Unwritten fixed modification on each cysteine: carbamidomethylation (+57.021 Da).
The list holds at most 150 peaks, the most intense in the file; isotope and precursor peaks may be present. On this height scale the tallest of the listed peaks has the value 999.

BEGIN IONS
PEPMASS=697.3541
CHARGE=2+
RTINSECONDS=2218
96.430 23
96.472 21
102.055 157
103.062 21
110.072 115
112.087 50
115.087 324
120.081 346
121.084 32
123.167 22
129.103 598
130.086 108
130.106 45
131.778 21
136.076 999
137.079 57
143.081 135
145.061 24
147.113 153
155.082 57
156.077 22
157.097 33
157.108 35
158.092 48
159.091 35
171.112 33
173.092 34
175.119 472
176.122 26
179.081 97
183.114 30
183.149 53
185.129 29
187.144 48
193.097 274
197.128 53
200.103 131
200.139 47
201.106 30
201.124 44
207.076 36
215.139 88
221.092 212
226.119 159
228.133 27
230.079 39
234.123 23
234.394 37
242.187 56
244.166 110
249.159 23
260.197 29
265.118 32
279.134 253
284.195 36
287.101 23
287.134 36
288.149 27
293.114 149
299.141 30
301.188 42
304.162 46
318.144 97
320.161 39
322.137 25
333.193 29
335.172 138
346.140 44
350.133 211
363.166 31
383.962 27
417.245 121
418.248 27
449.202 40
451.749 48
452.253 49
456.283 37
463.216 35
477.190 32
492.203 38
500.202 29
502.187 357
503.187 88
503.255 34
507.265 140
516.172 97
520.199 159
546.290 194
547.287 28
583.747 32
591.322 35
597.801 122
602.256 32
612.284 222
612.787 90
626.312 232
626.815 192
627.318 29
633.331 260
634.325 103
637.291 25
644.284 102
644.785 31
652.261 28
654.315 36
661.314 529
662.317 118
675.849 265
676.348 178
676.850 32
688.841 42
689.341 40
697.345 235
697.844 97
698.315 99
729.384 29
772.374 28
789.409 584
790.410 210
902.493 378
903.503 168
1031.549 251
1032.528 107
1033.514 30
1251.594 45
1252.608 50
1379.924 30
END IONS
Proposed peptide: [Carbamyl]-VGYELKDEIER
Estimated probability: 99%
Precursor mass error: +3.7 ppm; Matched intensity: 52%; Taxon: Homo sapiens; Order taken from the database: none
Peak identities: 175.119 is y1 | 304.162 is y2 | 417.245 is y3 | 546.290 is y4 | 661.314 is y5 | 789.409 is y6 | 902.493 is y7 | 451.749 is y7++ | 597.801 is y9++ | 626.312 is y10++ | 143.081 is b1 | 200.103 is b2 | 363.166 is b3 | 492.203 is b4 | 157.108 is y1-H2O | 158.092 is y1-NH3 | 287.134 is y2-NH3 | 644.284 is y5-NH3 | 772.374 is y6-NH3 | 507.265 is y8-H2O++ | 115.087 is a1 | 335.172 is a3 | 688.841 is parent-NH3++ | 193.097 is int(GY-CO) | 221.092 is int(GY) | 242.187 is int(LK) | 265.118 is int(YE-CO) | 293.114 is int(YE) | 350.133 is int(GYE) | 463.216 is int(GYEL) | 102.055 is imm(E) | 112.087 is imm(R-NH3) | 136.076 is imm(Y) | 137.079 is imm(Y) iso1 | 176.122 is y1 iso1 | 201.106 is b2 iso1 | 418.248 is y3 iso1 | 452.253 is y7++ iso1 | 626.815 is y10++ iso1 | 627.318 is y10++ iso2 | 662.317 is y5 iso1 | 689.341 is parent-NH3++ iso1 | 790.410 is y6 iso1 | 903.503 is y7 iso1

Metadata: The sample was taken from Homo sapiens. The sample: material: lung tissue; clinical group: lung squamous cell carcinoma tumor; method: label-free LC-MS/MS, Q Exactive, basic reversed-phase fractionation; fraction: bRPLC fraction 01. Digestion: trypsin. Fragmented using HCD.